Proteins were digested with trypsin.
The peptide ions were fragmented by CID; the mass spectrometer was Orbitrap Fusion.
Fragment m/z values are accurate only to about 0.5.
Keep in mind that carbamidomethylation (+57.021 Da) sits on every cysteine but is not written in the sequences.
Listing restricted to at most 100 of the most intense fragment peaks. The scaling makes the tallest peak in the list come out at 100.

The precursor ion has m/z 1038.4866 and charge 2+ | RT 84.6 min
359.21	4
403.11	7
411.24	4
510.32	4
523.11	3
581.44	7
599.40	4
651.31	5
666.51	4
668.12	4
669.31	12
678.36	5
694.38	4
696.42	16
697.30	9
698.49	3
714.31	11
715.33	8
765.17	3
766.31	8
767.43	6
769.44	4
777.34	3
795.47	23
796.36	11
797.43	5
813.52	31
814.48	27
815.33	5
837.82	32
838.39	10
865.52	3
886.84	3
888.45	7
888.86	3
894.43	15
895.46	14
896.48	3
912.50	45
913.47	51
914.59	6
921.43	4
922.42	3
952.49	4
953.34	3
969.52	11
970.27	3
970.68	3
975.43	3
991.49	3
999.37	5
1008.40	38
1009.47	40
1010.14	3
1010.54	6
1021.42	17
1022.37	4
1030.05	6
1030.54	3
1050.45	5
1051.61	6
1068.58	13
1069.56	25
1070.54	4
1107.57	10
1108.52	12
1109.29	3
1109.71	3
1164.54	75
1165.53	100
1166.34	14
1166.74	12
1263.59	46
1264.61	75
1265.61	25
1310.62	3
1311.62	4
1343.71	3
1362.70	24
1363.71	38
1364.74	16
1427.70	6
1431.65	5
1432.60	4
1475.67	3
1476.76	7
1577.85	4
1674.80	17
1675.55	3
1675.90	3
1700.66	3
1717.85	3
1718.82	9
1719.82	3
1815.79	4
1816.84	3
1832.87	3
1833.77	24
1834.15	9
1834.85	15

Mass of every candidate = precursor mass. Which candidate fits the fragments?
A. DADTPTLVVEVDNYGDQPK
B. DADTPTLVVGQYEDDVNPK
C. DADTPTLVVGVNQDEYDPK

C, namely DADTPTLVVGVNQDEYDPK.

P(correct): 99%
Marked peaks:
- 359.21: y3
- 651.31: y5
- 766.31: y6
- 894.43: y7
- 1008.40: y8
- 1107.57: y9
- 1164.54: y10
- 1263.59: y11
- 1362.70: y12
- 1475.67: y13
- 837.82: y15²⁺
- 403.11: b4
- 714.31: b7
- 813.52: b8
- 912.50: b9
- 969.52: b10
- 1068.58: b11
- 1310.62: b13
- 1717.85: b16
- 1832.87: b17
- 991.49: y8-NH3
- 696.42: b7-H2O
- 795.47: b8-H2O
- 1165.53: b12-NH3
- 1815.79: b17-NH3
- 697.30: b7-H2O+i
- 796.36: b8-H2O+i
- 1166.34: b12-NH3+i
- 1816.84: b17-NH3+i